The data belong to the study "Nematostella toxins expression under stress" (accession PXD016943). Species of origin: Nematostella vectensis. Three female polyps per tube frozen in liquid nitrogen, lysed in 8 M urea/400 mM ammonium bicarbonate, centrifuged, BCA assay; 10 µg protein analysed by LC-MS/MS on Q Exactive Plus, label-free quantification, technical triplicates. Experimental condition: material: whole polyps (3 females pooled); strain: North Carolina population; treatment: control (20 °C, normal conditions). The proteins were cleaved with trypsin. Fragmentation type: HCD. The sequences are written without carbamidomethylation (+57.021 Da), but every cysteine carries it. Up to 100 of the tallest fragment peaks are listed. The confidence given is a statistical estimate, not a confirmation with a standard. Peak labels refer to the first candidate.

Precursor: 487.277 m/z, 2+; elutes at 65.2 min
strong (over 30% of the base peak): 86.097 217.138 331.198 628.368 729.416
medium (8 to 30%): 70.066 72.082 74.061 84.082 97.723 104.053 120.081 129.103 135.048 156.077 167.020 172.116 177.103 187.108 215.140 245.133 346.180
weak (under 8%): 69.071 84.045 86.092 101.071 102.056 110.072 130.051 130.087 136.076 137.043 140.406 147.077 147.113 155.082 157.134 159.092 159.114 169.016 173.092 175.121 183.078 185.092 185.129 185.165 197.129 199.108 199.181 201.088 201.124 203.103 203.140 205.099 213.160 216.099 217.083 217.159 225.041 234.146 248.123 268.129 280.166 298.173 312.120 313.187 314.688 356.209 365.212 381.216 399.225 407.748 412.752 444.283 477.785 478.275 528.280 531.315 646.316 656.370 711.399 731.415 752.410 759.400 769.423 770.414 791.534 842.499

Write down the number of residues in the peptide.
The peptide has 9 residues.

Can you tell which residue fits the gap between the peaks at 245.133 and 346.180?
The residue matching the gap of 101.047 is threonine (T), residue mass 101.048.

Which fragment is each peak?
147.113 = y1+, 234.146 = y2+, 331.198 = y3+, 444.283 = y4+, 531.315 = y5+, 628.368 = y6+, 314.688 = y6++, 729.416 = y7+, 365.212 = y7++, 842.499 = y8+, 245.133 = b2+, 346.180 = b3+, 129.103 = y1-H2O+, 130.087 = y1-NH3+, 313.187 = y3-H2O+, 711.399 = y7-H2O+, 356.209 = y7-H2O++, 412.752 = y8-H2O++, 217.138 = a2+, 185.092 = internal PS, 197.129 = internal IT-H2O, 199.108 = internal TP, 201.124 = internal SL, 215.140 = internal IT, 399.225 = internal ITPS, 70.066 = imm(P), 74.061 = imm(T), 84.082 = imm(K-NH3), 86.097 = imm(L/I), 104.053 = imm(M)

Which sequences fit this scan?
{"MITPSLPSK": 0.99}

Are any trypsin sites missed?
None present.

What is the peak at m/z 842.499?
The peak at m/z 842.499 is the ion y8+, which here means the last 8 residues (ITPSLPSK), charge 1+.

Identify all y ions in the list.
y1, y2, y3, y4, y5, y6, y7 and y8.

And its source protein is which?
Kazal-like domain-containing protein (NEMVEDRAFT_v1g113718, A7SCV7), residues 93 to 101.